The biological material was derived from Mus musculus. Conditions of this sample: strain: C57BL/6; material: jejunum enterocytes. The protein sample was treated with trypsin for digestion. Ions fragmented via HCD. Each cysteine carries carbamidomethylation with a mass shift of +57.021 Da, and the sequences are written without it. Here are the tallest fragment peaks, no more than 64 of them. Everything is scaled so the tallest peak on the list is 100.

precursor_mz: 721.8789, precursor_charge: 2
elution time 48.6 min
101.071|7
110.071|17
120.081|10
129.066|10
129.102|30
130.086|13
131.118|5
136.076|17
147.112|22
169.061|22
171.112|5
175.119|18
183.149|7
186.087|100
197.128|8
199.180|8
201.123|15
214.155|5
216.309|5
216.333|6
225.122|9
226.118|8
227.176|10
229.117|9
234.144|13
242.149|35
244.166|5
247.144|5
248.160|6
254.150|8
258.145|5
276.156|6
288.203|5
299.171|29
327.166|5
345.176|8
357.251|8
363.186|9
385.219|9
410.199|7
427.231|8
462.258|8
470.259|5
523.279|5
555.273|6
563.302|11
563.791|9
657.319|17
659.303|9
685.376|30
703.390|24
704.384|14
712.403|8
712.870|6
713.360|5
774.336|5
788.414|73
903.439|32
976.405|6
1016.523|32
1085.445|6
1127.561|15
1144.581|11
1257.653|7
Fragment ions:
- 147.112: y1+ +K
- 234.144: y2+ +S
- 363.186: y3+ +E
- 462.258: y4+ +V
- 563.302: y5+ +T
- 788.414: y7+ +PQ
- 903.439: y8+ +D
- 1016.523: y9+ +L
- 1144.581: y10+ +Q
- 186.087: b2+ +GQ
- 299.171: b3+ +I
- 427.231: b4+ +Q
- 129.102: y1-H2O+
- 130.086: y1-NH3+
- 345.176: y3-H2O+
- 1127.561: y10-NH3+
- 563.791: y10-H2O++
- 169.061: b2-NH3+
- 410.199: b4-NH3+
- 712.870: parent-H2O++
- 713.360: parent-NH3++
- 201.123: internal TV
- 214.155: internal QI-CO
- 226.118: internal PQ
- 229.117: internal LD
- 242.149: internal QI
- 327.166: internal PQT
- 470.259: internal IQLD
- 555.273: internal PQTVE
- 101.071: Q immonium
Possible peptides:
- GQIQLDPQTVESK [high, 99%]
PTMs: none; Molecular formula: C61H103N17O23; Monoisotopic mass: 1441.7413 Da; Precursor mass error: +1.4 ppm; Bond coverage: 10 of 12; From protein: Active breakpoint cluster region-related protein (Abr, Q5SSL4); Residues: 594-606; Order not fixed by the main ion series: G1-Q2, P7-Q8